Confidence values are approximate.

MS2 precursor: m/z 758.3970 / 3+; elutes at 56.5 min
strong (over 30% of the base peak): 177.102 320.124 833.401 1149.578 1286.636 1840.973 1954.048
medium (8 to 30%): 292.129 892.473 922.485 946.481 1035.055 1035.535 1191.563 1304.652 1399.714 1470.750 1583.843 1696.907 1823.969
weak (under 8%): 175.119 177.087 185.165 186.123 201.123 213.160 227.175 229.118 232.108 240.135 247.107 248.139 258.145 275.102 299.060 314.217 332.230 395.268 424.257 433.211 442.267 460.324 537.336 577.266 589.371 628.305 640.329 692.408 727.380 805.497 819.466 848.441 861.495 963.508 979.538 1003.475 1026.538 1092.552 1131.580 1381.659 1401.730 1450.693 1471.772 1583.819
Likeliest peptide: [+57.0215]-FDLGSLLALHGEGSTEEKGKK [55%]; FD[+57.0215]LGSLLALHGEGSTEEKGKK [30%]
The peaks do not settle the modification site.
From protein: Small ribosomal subunit protein eS1 (RPS1, P40910); Taxon: Candida albicans; Precursor neutral mass: 2272.169 Da
Assigned peaks (top candidate): a1 (177.102), internal KG (186.123), internal SL (201.123), internal LL (227.175), internal DL (229.118), internal EK-H2O (240.135), internal EK (258.145), a2 (292.129), y3-H2O (314.217), b2 (320.124), y3 (332.230), b3 (433.211), y4 (460.324), b5 (577.266), y5 (589.371), y14-NH3++ (727.380), y7 (819.466), y17++ (892.473), y9-NH3 (946.481), y9 (963.508), y20-NH3++ (1026.538), y20++ (1035.055), y10 (1092.552), y11-H2O (1131.580), y11 (1149.578), y12 (1286.636), y13 (1399.714), y14 (1470.750), y15 (1583.843), y16 (1696.907), y18-NH3 (1823.969), y18 (1840.973), y19 (1954.048)

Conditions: Species of origin: Candida albicans. The sample: strain: T0; genotype: wild type; material: cells; medium: YPD; time: exponential phase (OD 1.0-1.5). Protein cleavage by trypsin. The peptides were measured on Q Exactive.